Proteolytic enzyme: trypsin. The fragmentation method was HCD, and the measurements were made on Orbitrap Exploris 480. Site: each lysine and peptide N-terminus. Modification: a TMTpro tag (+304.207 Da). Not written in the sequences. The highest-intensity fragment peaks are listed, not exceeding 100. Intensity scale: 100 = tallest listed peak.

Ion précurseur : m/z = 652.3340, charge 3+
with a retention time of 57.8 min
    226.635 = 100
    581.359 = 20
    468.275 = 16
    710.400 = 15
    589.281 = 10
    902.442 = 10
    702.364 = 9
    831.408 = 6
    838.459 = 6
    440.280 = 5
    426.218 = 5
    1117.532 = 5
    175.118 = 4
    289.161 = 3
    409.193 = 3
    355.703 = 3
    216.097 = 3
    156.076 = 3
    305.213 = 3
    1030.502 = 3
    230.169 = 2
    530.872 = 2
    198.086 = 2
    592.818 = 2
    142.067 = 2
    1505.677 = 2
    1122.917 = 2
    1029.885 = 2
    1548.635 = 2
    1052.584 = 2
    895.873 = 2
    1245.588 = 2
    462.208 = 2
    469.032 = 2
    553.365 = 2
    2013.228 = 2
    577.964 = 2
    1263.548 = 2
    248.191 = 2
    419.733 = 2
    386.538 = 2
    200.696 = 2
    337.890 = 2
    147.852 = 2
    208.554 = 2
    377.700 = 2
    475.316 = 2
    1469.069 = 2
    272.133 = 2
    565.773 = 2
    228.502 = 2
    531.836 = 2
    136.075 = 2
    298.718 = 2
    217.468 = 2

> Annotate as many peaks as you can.
175.118 [y(1) +R]; 289.161 [y(2) +N]; 426.218 [y(3) +H]; 589.281 [y(4) +Y]; 702.364 [y(5) +I]; 831.408 [y(6) +E]; 902.442 [y(7) +A]; 1030.502 [y(8) +Q]; 1117.532 [y(9) +S]; 1245.588 [y(10) +Q]; 468.275 [b(1) +Y]; 581.359 [b(2) +I]; 710.400 [b(3) +E]; 838.459 [b(4) +Q]; 272.133 [y(2)-NH3]; 409.193 [y(3)-NH3]; 440.280 [a(1)]; 553.365 [a(2)]; 198.086 [internal QS-H2O]; 216.097 [internal QS]; 136.075 [immonium Y]; 305.213 [tag ion]

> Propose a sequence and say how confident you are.
YIEQSQAEIYHNR (very strong, 99%)

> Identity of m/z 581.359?
What appears at m/z 581.359 is b(2), namely the first 2 residues (YI), charge 1+.

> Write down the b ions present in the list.
b1, b2, b3 and b4.

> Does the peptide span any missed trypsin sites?
No, none.